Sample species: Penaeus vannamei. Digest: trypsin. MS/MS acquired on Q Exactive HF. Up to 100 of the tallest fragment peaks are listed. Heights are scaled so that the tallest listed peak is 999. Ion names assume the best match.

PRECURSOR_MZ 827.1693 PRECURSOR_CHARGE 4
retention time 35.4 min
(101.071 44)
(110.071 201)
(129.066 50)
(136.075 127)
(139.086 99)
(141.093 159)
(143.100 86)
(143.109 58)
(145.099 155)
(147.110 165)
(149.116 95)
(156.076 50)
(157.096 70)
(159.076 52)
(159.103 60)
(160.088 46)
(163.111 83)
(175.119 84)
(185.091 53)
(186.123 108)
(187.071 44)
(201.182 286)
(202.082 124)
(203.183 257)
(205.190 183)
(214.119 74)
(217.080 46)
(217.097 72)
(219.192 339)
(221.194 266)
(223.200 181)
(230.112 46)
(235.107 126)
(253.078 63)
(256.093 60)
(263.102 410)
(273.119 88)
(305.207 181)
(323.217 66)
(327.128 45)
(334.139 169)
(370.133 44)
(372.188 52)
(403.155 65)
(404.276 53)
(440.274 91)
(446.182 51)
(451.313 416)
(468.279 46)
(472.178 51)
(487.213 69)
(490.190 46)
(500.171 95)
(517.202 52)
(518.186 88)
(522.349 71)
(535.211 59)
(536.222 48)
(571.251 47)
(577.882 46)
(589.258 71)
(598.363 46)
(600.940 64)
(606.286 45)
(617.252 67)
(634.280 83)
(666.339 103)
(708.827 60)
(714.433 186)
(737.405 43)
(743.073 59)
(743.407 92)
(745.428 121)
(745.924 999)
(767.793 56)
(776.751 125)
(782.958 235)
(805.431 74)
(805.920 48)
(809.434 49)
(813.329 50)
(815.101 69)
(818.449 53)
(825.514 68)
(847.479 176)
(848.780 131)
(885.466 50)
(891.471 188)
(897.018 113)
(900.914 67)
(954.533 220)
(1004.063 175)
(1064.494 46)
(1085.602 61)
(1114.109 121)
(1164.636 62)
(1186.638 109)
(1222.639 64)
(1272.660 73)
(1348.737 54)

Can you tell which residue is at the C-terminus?
Lysine, K.

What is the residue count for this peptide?
Its length is 26 residues.

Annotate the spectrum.
110.071 (imm. H) | 136.075 (imm. Y) | 230.112 (int. GAT) | 235.107 (a2) | 263.102 (b2) | 273.119 (int. ASN) | 334.139 (b3) | 372.188 (int. ASNV) | 403.155 (b4-H2O) | 451.313 (y1) | 517.202 (b5-H2O) | 518.186 (b5-NH3) | 535.211 (b5) | 577.882 (y5^2+) | 606.286 (a6) | 617.252 (b6-NH3) | 634.280 (b6) | 714.433 (y8^2+) | 743.073 (y15^3+) | 743.407 (y15^3+ iso1) | 776.751 (y16^3+) | 782.958 (y9^2+) | 815.101 (y17^3+) | 847.479 (y10^2+) | 848.780 (y18^3+) | 891.471 (y20^3+) | 897.018 (y11^2+) | 954.533 (y12^2+) | 1004.063 (y13^2+) | 1085.602 (y14^2+) | 1114.109 (y15^2+) | 1164.636 (y16^2+) | 1272.660 (y18^2+)

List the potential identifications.
FDASNVGATDTGYVDVEHGSESALK(itraq8)K(itraq8) (99%)